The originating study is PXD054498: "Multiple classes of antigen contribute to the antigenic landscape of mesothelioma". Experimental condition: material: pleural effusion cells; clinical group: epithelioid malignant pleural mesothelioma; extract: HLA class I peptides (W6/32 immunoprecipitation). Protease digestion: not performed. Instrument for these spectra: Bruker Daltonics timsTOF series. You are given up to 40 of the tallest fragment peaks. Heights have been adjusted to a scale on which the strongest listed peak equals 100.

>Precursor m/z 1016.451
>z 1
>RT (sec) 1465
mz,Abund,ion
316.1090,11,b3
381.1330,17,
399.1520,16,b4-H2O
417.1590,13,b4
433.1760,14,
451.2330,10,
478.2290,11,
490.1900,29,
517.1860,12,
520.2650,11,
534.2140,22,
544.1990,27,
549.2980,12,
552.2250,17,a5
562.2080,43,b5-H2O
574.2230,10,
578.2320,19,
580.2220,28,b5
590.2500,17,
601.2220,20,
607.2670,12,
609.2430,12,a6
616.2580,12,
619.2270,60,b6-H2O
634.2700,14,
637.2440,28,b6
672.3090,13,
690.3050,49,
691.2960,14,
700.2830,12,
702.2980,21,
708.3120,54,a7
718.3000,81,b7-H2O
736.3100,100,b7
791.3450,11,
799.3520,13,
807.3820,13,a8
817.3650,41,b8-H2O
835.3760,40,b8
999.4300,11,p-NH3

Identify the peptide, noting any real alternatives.
EEGTYGVVY, probability 99%

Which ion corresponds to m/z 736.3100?
It is b7 at m/z 736.3100: the first 7 residues (EEGTYGV), charge 1+.

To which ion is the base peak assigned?
Ion b7 is the peak at m/z 736.3100: the first 7 residues (EEGTYGV), charge 1+.

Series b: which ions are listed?
b3, b4, b5, b6, b7 and b8.

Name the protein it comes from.
Cyclin-dependent kinase 11A (CDK11A, Q9UQ88), residues 433 to 441 (not unique: other genes encoding it, 1).